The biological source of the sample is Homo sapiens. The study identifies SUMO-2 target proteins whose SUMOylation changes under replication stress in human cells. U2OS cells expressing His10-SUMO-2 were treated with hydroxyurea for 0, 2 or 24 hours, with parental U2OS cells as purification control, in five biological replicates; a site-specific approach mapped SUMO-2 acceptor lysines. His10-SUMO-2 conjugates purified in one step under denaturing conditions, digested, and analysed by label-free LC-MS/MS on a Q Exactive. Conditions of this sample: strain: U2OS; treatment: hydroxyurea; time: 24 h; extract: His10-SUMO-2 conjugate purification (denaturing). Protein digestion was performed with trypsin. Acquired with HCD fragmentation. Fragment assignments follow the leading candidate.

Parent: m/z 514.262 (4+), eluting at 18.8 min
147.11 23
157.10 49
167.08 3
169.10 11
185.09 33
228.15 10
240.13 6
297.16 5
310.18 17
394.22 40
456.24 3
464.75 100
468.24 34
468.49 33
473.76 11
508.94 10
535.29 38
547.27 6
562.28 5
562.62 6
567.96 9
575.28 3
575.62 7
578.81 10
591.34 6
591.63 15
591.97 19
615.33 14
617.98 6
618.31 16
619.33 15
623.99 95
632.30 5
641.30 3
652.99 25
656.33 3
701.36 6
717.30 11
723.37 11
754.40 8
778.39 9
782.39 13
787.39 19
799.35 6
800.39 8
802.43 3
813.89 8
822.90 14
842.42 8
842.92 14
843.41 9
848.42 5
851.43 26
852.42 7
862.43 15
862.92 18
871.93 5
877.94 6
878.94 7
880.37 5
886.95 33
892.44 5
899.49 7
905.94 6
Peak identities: y1 +K (147.11), y5 (547.27), y7 +VR (802.43), y8 +P (899.49), y11++ +RSS (615.33), y13++ +TD (723.37), y14++ +Q (787.39), y15++ +Q (851.43), y15+++ (567.96), y16++ +A (886.95), y16+++ (591.63), y17+++ +P (623.99), y17++++ (468.24), y18+++ +S (652.99), b2 +PS (185.09), y14-H2O++ (778.39), y15-H2O++ (842.42), y15-NH3++ (842.92), y16-H2O++ (877.94), b2-H2O (167.08), a2 (157.10), int(PA) (169.10), int(PAQ) (297.16), y17++++ 13C (468.49), y16+++ 13C (591.97)
Sequences that fit:
1. PSPAQQTDRSSPVRPSSEK - near certain
Mods: none; Protein: Lysine-specific demethylase 5B (KDM5B, Q9UGL1); Location: 1374-1392; Neutral mass: 2053.019 Da